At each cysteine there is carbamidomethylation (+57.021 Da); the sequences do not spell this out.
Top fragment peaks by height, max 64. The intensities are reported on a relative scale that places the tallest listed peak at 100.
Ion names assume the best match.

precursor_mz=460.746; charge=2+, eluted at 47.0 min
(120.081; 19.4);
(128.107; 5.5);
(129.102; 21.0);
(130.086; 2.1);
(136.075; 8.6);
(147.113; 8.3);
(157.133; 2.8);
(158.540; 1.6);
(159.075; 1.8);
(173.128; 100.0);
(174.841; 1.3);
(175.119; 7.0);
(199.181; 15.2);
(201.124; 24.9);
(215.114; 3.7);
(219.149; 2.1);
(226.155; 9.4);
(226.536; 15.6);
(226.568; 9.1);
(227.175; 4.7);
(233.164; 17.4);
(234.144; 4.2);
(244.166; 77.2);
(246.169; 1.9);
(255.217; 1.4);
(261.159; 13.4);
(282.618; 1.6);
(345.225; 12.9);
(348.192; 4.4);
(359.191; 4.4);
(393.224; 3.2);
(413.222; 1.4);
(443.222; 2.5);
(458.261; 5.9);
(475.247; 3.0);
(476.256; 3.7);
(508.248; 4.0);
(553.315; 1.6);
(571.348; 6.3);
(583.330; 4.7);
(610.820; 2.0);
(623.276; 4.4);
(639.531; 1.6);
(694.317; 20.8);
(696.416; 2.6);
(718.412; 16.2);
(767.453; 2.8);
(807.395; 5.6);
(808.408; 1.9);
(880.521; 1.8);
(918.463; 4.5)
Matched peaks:
120.081,imm(F)
175.119,y1
199.181,a2
227.175,b2
393.224,y3
508.248,y4
623.276,y5
694.317,y6
807.395,y7
Interpretation: LLADDFAR
Confidence: 0.99
Calculated monoisotopic mass: 919.4763 Da
Matched intensity: 17%
Cleavages seen: 6 of 7
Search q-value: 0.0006
Stretches of unproven order: F6-A7

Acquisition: Species of origin: Fomitopsis pinicola. Digestion was done with trypsin. Run on Orbitrap Exploris 480.